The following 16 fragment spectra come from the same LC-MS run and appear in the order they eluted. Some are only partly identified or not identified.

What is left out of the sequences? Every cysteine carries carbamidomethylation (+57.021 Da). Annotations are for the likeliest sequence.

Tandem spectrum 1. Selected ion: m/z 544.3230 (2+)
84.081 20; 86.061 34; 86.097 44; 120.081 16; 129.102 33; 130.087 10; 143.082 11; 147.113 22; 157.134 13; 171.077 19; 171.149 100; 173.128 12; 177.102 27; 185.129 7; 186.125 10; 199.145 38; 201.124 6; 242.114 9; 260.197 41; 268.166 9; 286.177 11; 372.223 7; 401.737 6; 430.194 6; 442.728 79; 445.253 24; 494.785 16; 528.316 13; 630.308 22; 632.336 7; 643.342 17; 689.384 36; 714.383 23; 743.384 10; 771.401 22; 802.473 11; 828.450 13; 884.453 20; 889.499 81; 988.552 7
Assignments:
147.11: y1+ +K
260.20: y2+ +L
689.38: y6+
802.47: y7+ +L
401.74: y7++
889.50: y8+ +S
445.25: y8++
494.79: y9++ +V
199.15: b2+ +VV
286.18: b3+ +S
828.45: b8+
129.10: y1-H2O+
130.09: y1-NH3+
268.17: b3-H2O+
171.15: a2+
173.13: int. SL-CO
186.13: int. GK
201.12: int. SL
430.19: int. GKED
84.08: immonium K-NH3
86.10: immonium L/I
Rank 1: VVSLGKEDLK (confidence 99%)
Precursor error: +2.7 ppm | Bond coverage: 6 of 9 | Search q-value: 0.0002 | Taxon: Anaerostipes caccae | Precursor neutral mass: 1086.631 Da

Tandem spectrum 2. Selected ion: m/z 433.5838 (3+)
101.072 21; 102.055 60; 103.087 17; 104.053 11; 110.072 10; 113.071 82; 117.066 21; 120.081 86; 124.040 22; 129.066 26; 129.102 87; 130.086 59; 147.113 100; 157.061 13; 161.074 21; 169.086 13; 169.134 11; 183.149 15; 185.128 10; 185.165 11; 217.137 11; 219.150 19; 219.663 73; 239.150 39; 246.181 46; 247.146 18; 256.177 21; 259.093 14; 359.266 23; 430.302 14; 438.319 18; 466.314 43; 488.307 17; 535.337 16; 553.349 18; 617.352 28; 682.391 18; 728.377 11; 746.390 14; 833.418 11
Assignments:
147.11: y1+ +K
246.18: y2+ +V
359.27: y3+ +L
488.31: y4+ +E
617.35: y5+ +E
746.39: y6+ +E
833.42: y7+ +S
256.18: b2+ +VR
466.31: b4+ +PL
553.35: b5+ +S
682.39: b6+ +E
129.10: y1-H2O+
130.09: y1-NH3+
728.38: y6-H2O+
239.15: b2-NH3+
120.08: b2-NH3++
535.34: b5-H2O+
438.32: a4+
259.09: int. EE
102.06: immonium E
Rank 1: VRPLSEEELVK (confidence 99%)
Precursor error: +4.2 ppm | Bond coverage: 8 of 10 | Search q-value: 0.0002 | Taxon: Anaerostipes caccae | Precursor neutral mass: 1297.730 Da

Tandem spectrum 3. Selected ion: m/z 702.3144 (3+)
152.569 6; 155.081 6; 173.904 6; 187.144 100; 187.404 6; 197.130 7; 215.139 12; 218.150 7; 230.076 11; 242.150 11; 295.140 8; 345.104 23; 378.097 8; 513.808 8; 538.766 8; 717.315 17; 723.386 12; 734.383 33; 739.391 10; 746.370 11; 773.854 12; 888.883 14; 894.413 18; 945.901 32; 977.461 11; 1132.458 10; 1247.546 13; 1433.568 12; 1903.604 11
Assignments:
218.15: y2+ +AK
734.38: y8+
894.41: y9+ +C
1247.55: y12+ +TDH
717.32: y14++ +GE
773.85: y15++ +L
945.90: y18++ +DND
215.14: b2+ +TI
197.13: b2-H2O+
187.14: a2+
155.08: int. PG
230.08: int. DN
345.10: int. DND
Rank 1: TIDNDLGETDHCPGFGSAAK (confidence 90%)
Precursor error: +2.2 ppm | Bond coverage: 7 of 19 | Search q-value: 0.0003 | Taxon: Anaerostipes caccae | Precursor neutral mass: 2103.921 Da

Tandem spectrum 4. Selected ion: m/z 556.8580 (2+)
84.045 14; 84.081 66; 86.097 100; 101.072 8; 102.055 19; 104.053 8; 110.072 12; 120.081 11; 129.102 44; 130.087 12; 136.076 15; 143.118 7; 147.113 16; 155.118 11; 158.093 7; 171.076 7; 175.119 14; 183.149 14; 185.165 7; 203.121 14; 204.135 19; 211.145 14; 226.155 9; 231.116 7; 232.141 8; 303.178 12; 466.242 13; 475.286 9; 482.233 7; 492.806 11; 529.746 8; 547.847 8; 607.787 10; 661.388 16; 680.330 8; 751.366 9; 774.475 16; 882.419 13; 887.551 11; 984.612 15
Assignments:
147.11: y1+ +K
204.14: y2+ +G
475.29: y5+ +TGI
661.39: y7+ +SV
774.48: y8+ +I
887.55: y9+ +L
984.61: y10+ +P
492.81: y10++
226.16: b2+ +KP
129.10: y1-H2O+
130.09: y1-NH3+
547.85: precursor-H2O++
84.08: immonium K-NH3
86.10: immonium L/I
Rank 1: KPLISVTGIGK (confidence 99%)
Precursor error: +4.4 ppm | Bond coverage: 7 of 10 | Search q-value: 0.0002 | Taxon: Anaerostipes caccae | Precursor neutral mass: 1111.701 Da

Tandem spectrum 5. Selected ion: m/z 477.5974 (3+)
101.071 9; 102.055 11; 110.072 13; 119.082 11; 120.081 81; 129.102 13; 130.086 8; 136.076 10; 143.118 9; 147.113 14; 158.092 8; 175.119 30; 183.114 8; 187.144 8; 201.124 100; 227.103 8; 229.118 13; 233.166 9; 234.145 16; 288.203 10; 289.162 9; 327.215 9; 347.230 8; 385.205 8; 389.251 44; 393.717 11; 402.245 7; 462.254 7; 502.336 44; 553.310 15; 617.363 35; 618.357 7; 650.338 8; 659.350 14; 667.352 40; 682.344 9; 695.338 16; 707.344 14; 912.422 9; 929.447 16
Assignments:
175.12: y1+ +R
288.20: y2+ +I
389.25: y3+ +T
502.34: y4+ +I
617.36: y5+ +D
659.35: y11++
327.22: b3+ +LGR
553.31: b5+ +PE
667.35: b6+ +N
929.45: b8+ +FD
158.09: y1-NH3+
912.42: b8-NH3+
143.12: a2+
201.12: int. DI-CO
227.10: int. PE
229.12: int. DI
102.06: immonium E
120.08: immonium F
Rank 1: LGRPENFDITIR (confidence 99%)
Precursor error: +1.8 ppm | Bond coverage: 9 of 11 | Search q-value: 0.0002 | Taxon: Anaerostipes caccae | Precursor neutral mass: 1429.770 Da

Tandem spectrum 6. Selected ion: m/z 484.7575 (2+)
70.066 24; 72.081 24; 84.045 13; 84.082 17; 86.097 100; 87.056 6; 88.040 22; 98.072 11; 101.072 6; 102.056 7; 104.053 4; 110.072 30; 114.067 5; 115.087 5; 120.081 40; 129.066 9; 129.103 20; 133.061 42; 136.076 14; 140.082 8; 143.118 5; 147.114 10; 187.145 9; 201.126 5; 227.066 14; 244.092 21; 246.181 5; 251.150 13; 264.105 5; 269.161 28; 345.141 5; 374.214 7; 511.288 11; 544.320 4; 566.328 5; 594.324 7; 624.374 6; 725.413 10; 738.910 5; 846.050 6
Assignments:
269.16: y2+ +HL
511.29: y4+ +EL
624.37: y5+ +I
725.41: y6+ +T
244.09: b2+ +DQ
345.14: b3+ +T
251.15: y2-H2O+
227.07: b2-NH3+
88.04: a1+
84.05: immonium E-H2O
86.10: immonium L/I
101.07: immonium Q
102.06: immonium E
110.07: immonium H
Rank 1: DQTIELHL (confidence 98%)
Precursor error: +3.1 ppm | Bond coverage: 4 of 7 | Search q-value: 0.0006 | Taxon: Anaerostipes caccae | Precursor neutral mass: 967.500 Da

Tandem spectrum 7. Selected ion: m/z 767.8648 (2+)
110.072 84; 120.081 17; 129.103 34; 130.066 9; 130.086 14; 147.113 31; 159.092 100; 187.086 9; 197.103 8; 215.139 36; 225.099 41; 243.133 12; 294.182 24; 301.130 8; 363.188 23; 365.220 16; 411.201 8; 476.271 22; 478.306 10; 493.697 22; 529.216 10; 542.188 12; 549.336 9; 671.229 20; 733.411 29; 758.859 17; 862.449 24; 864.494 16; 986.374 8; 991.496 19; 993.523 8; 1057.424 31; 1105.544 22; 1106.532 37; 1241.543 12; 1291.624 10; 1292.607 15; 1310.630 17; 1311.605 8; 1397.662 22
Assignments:
147.11: y1+ +K
294.18: y2+ +F
365.22: y3+ +A
478.31: y4+ +L
549.34: y5+ +A
864.49: y8+ +PFA
1310.63: y12+
1397.66: y13+ +S
225.10: b2+ +HS
542.19: b5+ +SDD
671.23: b6+ +E
493.70: b9++ +PFA
1057.42: b10+ +A
529.22: b10++
1241.54: b12+ +LA
129.10: y1-H2O+
130.09: y1-NH3+
1292.61: y12-H2O+
197.10: a2+
758.86: precursor-H2O++
110.07: immonium H
120.08: immonium F
Rank 1: HSSDDEPFAALAFK (confidence 99%)
Precursor error: +3.3 ppm | Bond coverage: 9 of 13 | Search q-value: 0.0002 | Taxon: Anaerostipes caccae | Precursor neutral mass: 1533.715 Da
Probable co-eluting peptide: ELWNEEGSILSEK (2+), giving b2+ 243.13, y3+ 363.19, y4+ 476.27, y7+ 733.41, y8+ 862.45, y9+ 991.50, y10+ 1105.54, y11+ 1291.62

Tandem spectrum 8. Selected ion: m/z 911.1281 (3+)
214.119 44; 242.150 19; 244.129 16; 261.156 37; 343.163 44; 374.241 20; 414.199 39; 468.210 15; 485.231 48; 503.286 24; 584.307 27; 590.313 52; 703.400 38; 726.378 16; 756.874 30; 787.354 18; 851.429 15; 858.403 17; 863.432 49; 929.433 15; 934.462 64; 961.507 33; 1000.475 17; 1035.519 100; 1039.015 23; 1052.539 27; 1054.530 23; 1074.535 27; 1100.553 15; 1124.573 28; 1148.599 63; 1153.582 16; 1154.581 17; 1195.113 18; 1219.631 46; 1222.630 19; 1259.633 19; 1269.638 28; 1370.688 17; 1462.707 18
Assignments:
261.16: y2+ +NK
374.24: y3+ +I
503.29: y4+ +E
590.31: y5+ +S
703.40: y6+ +I
863.43: y7+ +C
934.46: y8+ +A
1035.52: y9+ +T
1148.60: y10+ +L
1219.63: y11+ +A
1462.71: y13+ +NE
1039.02: y20++
1074.54: y21++ +A
1195.11: y24++ +AAV
1259.63: y25++ +E
214.12: b2+ +NV
343.16: b3+ +E
414.20: b4+ +A
485.23: b5+ +A
584.31: b6+ +V
726.38: b8+ +AA
1269.64: b14+
756.87: b16++ +NE
244.13: y2-NH3+
468.21: b5-NH3+
242.15: int. AAV
Rank 1: NVEAAVAAGDKTAANEALTACISEINK (confidence 99%)
Precursor error: +4.8 ppm | Bond coverage: 18 of 26 | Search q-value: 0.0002 | Taxon: Anaerostipes caccae | Precursor neutral mass: 2730.362 Da

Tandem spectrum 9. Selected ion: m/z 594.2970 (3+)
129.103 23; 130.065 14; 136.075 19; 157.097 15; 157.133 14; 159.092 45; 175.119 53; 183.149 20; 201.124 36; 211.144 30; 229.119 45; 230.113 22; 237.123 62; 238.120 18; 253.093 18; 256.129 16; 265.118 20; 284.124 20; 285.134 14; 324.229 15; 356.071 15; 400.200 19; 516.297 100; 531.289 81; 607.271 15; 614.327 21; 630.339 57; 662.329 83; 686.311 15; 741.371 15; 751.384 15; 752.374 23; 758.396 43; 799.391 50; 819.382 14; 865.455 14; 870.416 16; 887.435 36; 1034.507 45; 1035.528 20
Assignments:
175.12: y1+ +R
516.30: y4+ +PMI
630.34: y5+ +N
758.40: y6+ +Q
887.44: y7+ +E
1034.51: y8+ +F
265.12: b2+ +TY
741.37: y6-NH3+
870.42: y7-NH3+
237.12: a2+
238.12: int. PGT-H2O
256.13: int. PGT
136.08: immonium Y
Rank 1: TYNPGTIFEQNPMIR (confidence 99%)
Precursor error: +4.4 ppm | Bond coverage: 7 of 14 | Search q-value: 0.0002 | Taxon: Anaerostipes caccae | Precursor neutral mass: 1779.869 Da

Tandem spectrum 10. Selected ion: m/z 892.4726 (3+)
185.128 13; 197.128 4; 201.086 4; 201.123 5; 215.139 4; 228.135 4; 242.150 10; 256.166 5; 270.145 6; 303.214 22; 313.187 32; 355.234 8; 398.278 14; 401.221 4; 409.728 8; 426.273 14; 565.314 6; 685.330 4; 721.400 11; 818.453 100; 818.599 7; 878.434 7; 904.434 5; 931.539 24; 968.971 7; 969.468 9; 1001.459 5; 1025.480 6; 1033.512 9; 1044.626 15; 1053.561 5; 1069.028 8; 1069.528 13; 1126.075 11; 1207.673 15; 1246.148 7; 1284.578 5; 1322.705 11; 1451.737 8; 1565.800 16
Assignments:
303.21: y2+ +KR
565.31: y4+ +FD
721.40: y6+ +GV
818.45: y7+ +P
409.73: y7++
931.54: y8+ +I
1044.63: y9+ +I
1207.67: y10+ +Y
1322.71: y11+ +D
1451.74: y12+ +E
1565.80: y13+ +N
1033.51: y17++
1069.03: y18++ +A
1246.15: y22++
185.13: b2+ +AI
256.17: b3+ +A
313.19: b4+ +G
426.27: b5+ +I
401.22: y3-NH3+
398.28: a5+
201.09: int. AE
228.14: int. LN
242.15: int. IAG
355.23: int. IAGI
1069.53: y18++ iso1
Rank 1: AIAGIIAEEELNEDYIIPGVFDKR (confidence 99%)
Precursor error: +3.9 ppm | Bond coverage: 16 of 23 | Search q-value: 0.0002 | Taxon: Anaerostipes caccae | Precursor neutral mass: 2674.396 Da

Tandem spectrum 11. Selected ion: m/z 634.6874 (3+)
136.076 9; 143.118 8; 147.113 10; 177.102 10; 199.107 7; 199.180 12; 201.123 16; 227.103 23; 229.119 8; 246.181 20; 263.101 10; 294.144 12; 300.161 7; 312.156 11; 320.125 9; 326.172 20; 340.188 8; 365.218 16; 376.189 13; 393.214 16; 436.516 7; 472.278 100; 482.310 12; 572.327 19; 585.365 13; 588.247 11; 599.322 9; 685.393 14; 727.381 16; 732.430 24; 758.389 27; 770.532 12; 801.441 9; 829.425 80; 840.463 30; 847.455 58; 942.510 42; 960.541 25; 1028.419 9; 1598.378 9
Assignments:
147.11: y1+ +K
246.18: y2+ +V
472.28: y4+ +PE
585.37: y5+ +I
732.43: y6+ +F
847.46: y7+ +D
960.54: y8+ +I
572.33: b5+
758.39: b7+ +GE
829.43: b8+ +A
942.51: b9+ +L
199.11: int. PE-CO
201.12: int. ID-CO
227.10: int. PE
229.12: int. ID
263.10: int. DF
326.17: int. PEV
340.19: int. IPE
376.19: int. IDF
Rank 1: KLCGIGEALIDFIPEVK (confidence 99%)
Precursor error: +3.8 ppm | Bond coverage: 10 of 16 | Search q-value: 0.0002 | Taxon: Anaerostipes caccae | Precursor neutral mass: 1901.040 Da

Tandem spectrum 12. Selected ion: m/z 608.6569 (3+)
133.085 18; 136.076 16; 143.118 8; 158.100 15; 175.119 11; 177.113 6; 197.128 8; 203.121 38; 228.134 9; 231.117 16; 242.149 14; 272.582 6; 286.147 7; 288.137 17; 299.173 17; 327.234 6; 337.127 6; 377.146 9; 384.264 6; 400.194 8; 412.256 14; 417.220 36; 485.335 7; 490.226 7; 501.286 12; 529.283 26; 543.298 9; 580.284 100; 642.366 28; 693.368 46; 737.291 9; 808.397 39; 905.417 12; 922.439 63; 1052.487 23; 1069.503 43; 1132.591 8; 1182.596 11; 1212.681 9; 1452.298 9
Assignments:
175.12: y1+ +R
417.22: y3+ +NQ
580.28: y4+ +Y
693.37: y5+ +L
808.40: y6+ +D
922.44: y7+ +N
1069.50: y8+ +F
1182.60: y9+ +I
231.12: b2+ +MV
288.14: b3+ +G
529.28: b6+ +IGA
642.37: b7+ +I
286.15: y2-NH3+
400.19: y3-NH3+
905.42: y7-NH3+
1052.49: y8-NH3+
203.12: a2+
501.29: a6+
228.13: int. GIG
242.15: int. IGA
299.17: int. GIGA
377.15: int. FND
136.08: immonium Y
Rank 1: MVGIGAIIFNDLYNQR (confidence 99%)
Precursor error: +4.9 ppm | Bond coverage: 11 of 15 | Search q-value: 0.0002 | Taxon: Anaerostipes caccae | Precursor neutral mass: 1822.949 Da

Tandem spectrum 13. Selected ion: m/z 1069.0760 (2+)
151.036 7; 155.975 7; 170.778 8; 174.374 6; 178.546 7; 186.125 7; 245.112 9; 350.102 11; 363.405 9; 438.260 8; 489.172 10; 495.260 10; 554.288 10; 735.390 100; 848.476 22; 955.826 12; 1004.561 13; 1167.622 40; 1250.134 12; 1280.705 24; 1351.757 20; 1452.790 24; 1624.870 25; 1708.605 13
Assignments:
735.39: y7+
848.48: y8+ +I
1004.56: y10+ +GV
1167.62: y11+ +Y
1280.71: y12+ +I
1351.76: y13+ +A
1452.79: y14+ +T
1624.87: y16+ +TA
495.26: b5-H2O+
Rank 1: EGINVTATAIYGVIPAFMAAK (confidence 90%)
Precursor error: +4.0 ppm | Bond coverage: 8 of 20 | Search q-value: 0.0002 | Taxon: Anaerostipes caccae | Precursor neutral mass: 2136.137 Da

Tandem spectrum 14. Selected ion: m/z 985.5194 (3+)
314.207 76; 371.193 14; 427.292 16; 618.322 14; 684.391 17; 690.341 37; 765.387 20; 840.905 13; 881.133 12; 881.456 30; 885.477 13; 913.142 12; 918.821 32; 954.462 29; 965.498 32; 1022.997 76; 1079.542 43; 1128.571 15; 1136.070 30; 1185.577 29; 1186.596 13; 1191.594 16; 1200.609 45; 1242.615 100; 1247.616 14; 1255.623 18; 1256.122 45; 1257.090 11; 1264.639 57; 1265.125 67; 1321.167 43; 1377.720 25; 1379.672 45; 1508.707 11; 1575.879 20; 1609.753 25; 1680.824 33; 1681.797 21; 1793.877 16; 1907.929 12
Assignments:
618.32: y6+
765.39: y7+ +F
965.50: y9+ +SI
1128.57: y10+ +Y
1185.58: y11+ +G
1242.62: y12+ +G
1379.67: y13+ +H
690.34: y13++
1508.71: y14+ +E
1609.75: y15+ +T
1680.82: y16+ +A
840.91: y16++
1793.88: y17+ +I
1907.93: y18+ +N
954.46: y18++
1023.00: y19++ +H
1079.54: y20++ +I
1136.07: y21++ +L
1200.61: y22++ +E
1264.64: y23++ +Q
1321.17: y24++ +I
1377.72: y25++ +L
314.21: b3+ +TVL
427.29: b4+ +I
684.39: b6+ +QE
1575.88: b14+
885.48: b16++ +HG
1191.59: y22-H2O++
1255.62: y23-H2O++
1256.12: y23-NH3++
371.19: int. IQE
Rank 1: TVLIQELIHNIATEHGGYSIFTGVGER (confidence 99%)
Precursor error: +2.2 ppm | Bond coverage: 19 of 26 | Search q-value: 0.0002 | Taxon: Anaerostipes caccae | Precursor neutral mass: 2953.536 Da

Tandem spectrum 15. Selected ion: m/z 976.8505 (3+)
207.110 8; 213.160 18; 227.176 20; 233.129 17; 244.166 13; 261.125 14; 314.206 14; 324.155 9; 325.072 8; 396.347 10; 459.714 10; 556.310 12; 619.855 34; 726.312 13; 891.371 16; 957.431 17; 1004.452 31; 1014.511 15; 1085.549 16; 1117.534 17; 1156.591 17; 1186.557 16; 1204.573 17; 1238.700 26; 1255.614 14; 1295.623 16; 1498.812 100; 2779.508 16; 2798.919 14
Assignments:
244.17: y2+ +PK
1238.70: y12+
619.86: y12++
1498.81: y14+ +PY
213.16: b2+ +VI
314.21: b3+ +T
1204.57: b11+
1186.56: b11-H2O+
227.18: int. II
233.13: int. PY-CO
261.13: int. PY
324.16: int. PPE
Rank 1: VITPPETTM[Oxidation]SMIIPYPTLEEAIAAVPK (confidence 35%); alternatively VITPPETTMSM[Oxidation]IIPYPTLEEAIAAVPK (confidence 25%)
Precursor neutral mass: 2927.530 Da

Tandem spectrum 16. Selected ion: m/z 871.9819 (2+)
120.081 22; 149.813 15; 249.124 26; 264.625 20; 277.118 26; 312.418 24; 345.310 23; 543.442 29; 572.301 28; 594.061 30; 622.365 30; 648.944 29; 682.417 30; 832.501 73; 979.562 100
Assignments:
622.37: y6+
832.50: y8+ +PI
979.56: y9+ +F
277.12: b2+ +EF
249.12: a2+
120.08: immonium F
Rank 1: EFLNFIFPIGAFLSK (confidence 90%)
Precursor error: +2.8 ppm | Bond coverage: 4 of 14 | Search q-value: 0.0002 | Taxon: Anaerostipes caccae | Precursor neutral mass: 1741.949 Da

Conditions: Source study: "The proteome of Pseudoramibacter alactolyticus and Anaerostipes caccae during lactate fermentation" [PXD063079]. Species listed for the study: Anaerostipes caccae and Pseudoramibacter alactolyticus. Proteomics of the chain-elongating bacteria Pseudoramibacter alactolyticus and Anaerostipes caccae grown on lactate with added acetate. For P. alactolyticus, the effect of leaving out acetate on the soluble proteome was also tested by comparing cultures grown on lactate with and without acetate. Mid-exponential cell pellets lysed by bead beating in deoxycholate/B-PER, TCA precipitation, reduction/alkylation, trypsin digestion, C18 tip cleanup; label-free nanoLC-MS/MS on Q Exactive, C18, positive mode, Top10 DDA. Sample conditions: material: cells; time: mid-exponential phase. Proteolysis was carried out with trypsin. Instrument: Q Exactive; fragmentation: HCD.